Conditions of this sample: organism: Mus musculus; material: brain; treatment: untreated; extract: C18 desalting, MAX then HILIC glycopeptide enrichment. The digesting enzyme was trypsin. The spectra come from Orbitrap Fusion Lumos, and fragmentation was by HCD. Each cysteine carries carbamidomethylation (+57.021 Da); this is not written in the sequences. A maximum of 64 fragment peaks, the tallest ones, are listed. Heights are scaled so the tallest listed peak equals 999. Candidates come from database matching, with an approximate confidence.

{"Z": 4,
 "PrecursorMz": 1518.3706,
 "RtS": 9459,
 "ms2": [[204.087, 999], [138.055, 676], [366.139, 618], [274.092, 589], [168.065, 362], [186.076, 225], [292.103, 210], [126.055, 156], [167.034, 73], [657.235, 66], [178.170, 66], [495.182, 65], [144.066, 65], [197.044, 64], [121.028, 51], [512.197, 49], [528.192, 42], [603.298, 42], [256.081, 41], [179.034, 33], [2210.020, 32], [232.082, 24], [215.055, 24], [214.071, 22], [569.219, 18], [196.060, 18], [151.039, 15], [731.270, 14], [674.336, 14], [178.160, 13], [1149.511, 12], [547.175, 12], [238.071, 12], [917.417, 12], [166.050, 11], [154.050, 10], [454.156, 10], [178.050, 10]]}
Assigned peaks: no assignments
Call: unassigned
Observed mass: 6069.453 Da